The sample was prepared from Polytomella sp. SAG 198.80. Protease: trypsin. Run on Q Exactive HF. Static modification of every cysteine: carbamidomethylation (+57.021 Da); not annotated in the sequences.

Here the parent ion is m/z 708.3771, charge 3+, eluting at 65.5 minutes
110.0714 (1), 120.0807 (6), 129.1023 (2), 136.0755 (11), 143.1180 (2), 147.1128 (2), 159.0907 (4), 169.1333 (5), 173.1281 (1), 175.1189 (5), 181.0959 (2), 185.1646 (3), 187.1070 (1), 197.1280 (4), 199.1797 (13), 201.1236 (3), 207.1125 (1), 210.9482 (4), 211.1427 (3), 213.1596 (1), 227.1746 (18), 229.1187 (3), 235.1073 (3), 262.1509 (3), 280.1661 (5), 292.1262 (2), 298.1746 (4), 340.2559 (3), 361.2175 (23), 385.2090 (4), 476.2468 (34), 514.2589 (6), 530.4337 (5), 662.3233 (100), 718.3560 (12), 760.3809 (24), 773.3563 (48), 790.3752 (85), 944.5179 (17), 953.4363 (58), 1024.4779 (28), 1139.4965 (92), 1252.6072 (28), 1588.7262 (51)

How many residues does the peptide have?
18 residues.

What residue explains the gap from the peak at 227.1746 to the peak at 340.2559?
Delta = 113.0813; match: leucine or isoleucine (L/I) (residue mass 113.0841).

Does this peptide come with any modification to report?
No, none to report.

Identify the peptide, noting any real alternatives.
LLLPVTSFLDAYQWDVSR (99%)

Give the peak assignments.
y_1: 175.1189
y_2: 262.1509
y_3: 361.2175
y_4: 476.2468
y_5: 662.3233
y_6: 790.3752
y_7: 953.4363
y_8: 1024.4779
y_9: 1139.4965
y_10: 1252.6072
b_2: 227.1746
b_3: 340.2559
y_6-NH3: 773.3563
a_2: 199.1797
int(PV-CO): 169.1333
int(VT-CO): 173.1281
int(VS): 187.1070
int(PV): 197.1280
int(VT): 201.1236
int(SF-CO): 207.1125
int(LP): 211.1427
int(LD): 229.1187
int(SF): 235.1073
int(PVT-H2O): 280.1661
int(YQ): 292.1262
int(PVT): 298.1746
int(PVTS): 385.2090
imm(F): 120.0807
imm(Y): 136.0755
imm(W): 159.0907